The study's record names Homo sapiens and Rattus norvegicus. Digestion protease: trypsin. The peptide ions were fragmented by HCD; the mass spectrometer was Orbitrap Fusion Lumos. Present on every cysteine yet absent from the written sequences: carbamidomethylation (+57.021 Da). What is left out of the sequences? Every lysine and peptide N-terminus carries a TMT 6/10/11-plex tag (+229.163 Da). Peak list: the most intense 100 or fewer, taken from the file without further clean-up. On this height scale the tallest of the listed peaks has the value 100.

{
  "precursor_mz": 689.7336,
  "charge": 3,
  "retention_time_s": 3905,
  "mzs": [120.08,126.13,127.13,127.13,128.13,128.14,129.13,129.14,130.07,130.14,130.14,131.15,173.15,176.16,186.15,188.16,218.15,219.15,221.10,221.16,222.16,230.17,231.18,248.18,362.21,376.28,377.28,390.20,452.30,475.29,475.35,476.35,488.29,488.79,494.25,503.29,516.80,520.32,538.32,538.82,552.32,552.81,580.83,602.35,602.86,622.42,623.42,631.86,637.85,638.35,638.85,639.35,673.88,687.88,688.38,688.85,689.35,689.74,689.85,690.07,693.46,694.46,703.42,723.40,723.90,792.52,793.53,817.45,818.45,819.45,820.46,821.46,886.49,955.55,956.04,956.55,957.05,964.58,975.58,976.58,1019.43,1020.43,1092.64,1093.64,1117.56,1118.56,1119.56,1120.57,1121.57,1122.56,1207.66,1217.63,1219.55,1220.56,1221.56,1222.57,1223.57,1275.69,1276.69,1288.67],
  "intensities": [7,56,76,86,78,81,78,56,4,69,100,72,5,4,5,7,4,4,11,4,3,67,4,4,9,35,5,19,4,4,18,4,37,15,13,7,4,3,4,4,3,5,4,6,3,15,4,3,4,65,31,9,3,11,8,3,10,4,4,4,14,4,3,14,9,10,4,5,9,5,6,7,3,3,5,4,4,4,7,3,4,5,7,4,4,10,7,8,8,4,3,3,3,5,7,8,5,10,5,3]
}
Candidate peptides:
- CLKDGAGDVAFVK	secure, 99%
Formula: C84[13C]12H158N19[15N]3O25S; Calculated monoisotopic mass: 2066.1803 Da; Intensity explained: 83%; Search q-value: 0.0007; Protein match: Serotransferrin (TF, P02787); Taxon: Homo sapiens; Precursor neutral mass: 2066.179 Da; Order taken from the database: none
Peak labels:
120.08 → imm. F
126.13 → reporter ion
127.13 → reporter ion
127.13 → reporter ion
128.13 → reporter ion
128.14 → reporter ion
129.13 → reporter ion
129.14 → reporter ion
130.14 → reporter ion
130.14 → reporter ion
131.15 → reporter ion
230.17 → tag ion
231.18 → tag ion isotope
362.21 → a(1)
376.28 → y(1)
377.28 → y(1) isotope
390.20 → b(1)
475.29 → a(2)
475.35 → y(2)
476.35 → y(2) isotope
488.29 → b(4) 2+
488.79 → b(4) 2+ isotope
503.29 → b(2)
516.80 → b(5) 2+
552.32 → b(6) 2+
580.83 → b(7) 2+
622.42 → y(3)
623.42 → y(3) isotope
638.35 → b(8) 2+
638.85 → b(8) 2+ isotope
639.35 → b(8) 2+ 2nd isotope
687.88 → b(9) 2+
688.38 → b(9) 2+ isotope
689.74 → p 3+
690.07 → p 3+ isotope
693.46 → y(4)
694.46 → y(4) isotope
723.40 → b(10) 2+
723.90 → b(10) 2+ isotope
792.52 → y(5)
793.53 → y(5) isotope
964.58 → y(7)
975.58 → b(4)
976.58 → b(4) isotope
1092.64 → y(9)
1093.64 → y(9) isotope
1207.66 → y(10)
1275.69 → b(8)
1276.69 → b(8) isotope